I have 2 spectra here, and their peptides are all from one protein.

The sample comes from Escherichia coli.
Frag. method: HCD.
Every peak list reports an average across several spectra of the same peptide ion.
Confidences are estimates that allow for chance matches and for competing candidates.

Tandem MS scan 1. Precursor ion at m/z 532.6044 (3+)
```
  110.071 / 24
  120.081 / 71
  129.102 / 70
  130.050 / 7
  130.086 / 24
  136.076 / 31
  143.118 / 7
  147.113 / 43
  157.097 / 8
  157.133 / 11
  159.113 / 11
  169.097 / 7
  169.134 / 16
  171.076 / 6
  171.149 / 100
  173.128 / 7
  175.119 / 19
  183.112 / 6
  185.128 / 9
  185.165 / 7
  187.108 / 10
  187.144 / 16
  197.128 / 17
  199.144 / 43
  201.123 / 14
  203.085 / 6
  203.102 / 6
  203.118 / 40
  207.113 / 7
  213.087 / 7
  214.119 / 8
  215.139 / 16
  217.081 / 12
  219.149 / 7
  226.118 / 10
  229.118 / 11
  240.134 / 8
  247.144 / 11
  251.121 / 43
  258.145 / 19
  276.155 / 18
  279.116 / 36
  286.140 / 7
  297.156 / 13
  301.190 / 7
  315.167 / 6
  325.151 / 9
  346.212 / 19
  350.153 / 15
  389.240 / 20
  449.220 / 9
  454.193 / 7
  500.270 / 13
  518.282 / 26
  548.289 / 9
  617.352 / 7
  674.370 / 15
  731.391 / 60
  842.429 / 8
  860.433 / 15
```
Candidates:
- VVFMASTEGGVEIEK - 99%
Peak labels:
147.113  y1
276.155  y2
389.240  y3
518.282  y4
617.352  y5
674.370  y6
731.391  y7
860.433  y8
199.144  b2
346.212  b3
548.289  b5
129.102  y1-H2O
130.086  y1-NH3
258.145  y2-H2O
500.270  y4-H2O
842.429  y8-H2O
171.149  a2
157.097  int. GV
201.123  int. VE-CO
203.085  int. MA
214.119  int. GGV
219.149  int. VF-CO
229.118  int. VE
247.144  int. VF
251.121  int. FM-CO
279.116  int. FM
286.140  int. GVE
350.153  int. FMA
449.220  int. VFMA
120.081  imm(F)

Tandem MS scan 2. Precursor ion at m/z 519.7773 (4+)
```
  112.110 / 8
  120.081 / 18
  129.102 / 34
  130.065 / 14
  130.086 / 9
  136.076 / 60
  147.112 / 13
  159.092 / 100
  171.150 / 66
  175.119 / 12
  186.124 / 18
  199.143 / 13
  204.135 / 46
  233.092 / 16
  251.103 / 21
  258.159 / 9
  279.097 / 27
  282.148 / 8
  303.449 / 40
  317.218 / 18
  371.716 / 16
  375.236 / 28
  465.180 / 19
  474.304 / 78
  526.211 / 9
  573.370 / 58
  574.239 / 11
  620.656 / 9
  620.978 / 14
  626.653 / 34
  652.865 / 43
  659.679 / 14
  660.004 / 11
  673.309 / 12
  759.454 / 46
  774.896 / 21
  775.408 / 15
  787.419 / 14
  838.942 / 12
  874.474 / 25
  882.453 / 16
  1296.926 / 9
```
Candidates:
- VVNSKEDIRAFAENWLGK - 99%
Peak labels:
147.112  y1
204.135  y2
317.218  y3
652.865  y11^2
774.896  y13^2
838.942  y14^2
882.453  y15^2
626.653  y16^3
659.679  y17^3
199.143  b2
787.419  b14^2
129.102  y1-H2O
130.086  y1-NH3
186.124  y2-H2O
171.150  a2
120.081  imm(F)
159.092  imm(W)
660.004  y17^3 13C
775.408  y13^2 13C

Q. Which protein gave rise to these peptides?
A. Succinate--CoA ligase [ADP-forming] subunit beta (sucC, P0A836).

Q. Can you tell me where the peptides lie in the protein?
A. VVNSKEDIRAFAENWLGK (62-79), VVFMASTEGGVEIEK (121-135).

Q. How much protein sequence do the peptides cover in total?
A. 33 of 388 amino acid residues (9%).